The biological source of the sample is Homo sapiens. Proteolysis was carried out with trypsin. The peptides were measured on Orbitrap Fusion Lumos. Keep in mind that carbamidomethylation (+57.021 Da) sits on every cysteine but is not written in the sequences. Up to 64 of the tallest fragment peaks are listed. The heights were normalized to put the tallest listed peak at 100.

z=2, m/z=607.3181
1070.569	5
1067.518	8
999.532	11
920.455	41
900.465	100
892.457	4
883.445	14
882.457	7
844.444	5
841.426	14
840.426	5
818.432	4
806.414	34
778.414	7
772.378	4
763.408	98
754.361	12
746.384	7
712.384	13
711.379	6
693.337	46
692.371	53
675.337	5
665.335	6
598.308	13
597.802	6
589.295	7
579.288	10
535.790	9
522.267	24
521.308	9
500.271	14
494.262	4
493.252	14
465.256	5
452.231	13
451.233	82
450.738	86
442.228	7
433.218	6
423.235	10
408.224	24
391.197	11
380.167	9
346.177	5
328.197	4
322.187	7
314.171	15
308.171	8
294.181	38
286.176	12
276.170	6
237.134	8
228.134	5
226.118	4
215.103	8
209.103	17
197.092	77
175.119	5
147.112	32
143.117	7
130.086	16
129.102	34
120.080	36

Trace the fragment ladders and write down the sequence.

The precursor at m/z 607.3181 with charge 2+ has a neutral mass of 1212.622 Da.

y ladder as read from the C-terminus, with water plus a proton (19.018) as the base:
y1 147.112: +128.094 = K
y2 294.181: +147.069 = F
y3 408.224: +114.043 = N
y4 521.308: +113.084 = L/I
y6 692.371: +171.063 = possibly G + N (order not shown)
y7 763.408: +71.037 = A
y8 900.465: +137.057 = H
y9 999.532: +99.067 = V
y10 1070.569: +71.037 = A
Last y ion to MH+: 143.06 = T with the terminal +42.01

b series, N-terminal end first, starting from the mass of a proton (1.007):
b2 215.103: +214.096 = possibly D + V (order not shown)
b3 314.171: +99.068 = V
b4 451.233: +137.062 = H
b5 522.267: +71.034 = A
b6 579.288: +57.021 = G
b7 693.337: +114.049 = N
b8 806.414: +113.077 = L/I
b9 920.455: +114.041 = N
b10 1067.518: +147.063 = F
Delta (MH+ - H2O - last b): 128.10 = K

The matched peptide is [Acetyl]-TAVHAGNINFK, calculated mass 1212.625 Da. The steps do not tell L from I, so the letters chosen there are not shown by the ladders.

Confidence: 0.99
Assignments:
120.080,imm. F
129.102,y1-H2O
130.086,y1-NH3
147.112,y1
197.092,b2-H2O
209.103,internal HA
215.103,b2
228.134,internal NI
237.134,internal VH
276.170,y2-H2O
286.176,a3
294.181,y2
308.171,internal AVH
314.171,b3
380.167,internal HAGN
391.197,y3-NH3
408.224,y3
423.235,a4
433.218,b4-H2O
442.228,y8-NH3^2+
450.738,y8^2+
451.233,b4
500.271,y9^2+
521.308,y4
522.267,b5
535.790,y10^2+
579.288,b6
598.308,precursor-H2O^2+
665.335,a7
692.371,y6
693.337,b7
746.384,y7-NH3
763.408,y7
778.414,a8
806.414,b8
883.445,y8-NH3
892.457,a9
900.465,y8
920.455,b9
999.532,y9
1067.518,b10
1070.569,y10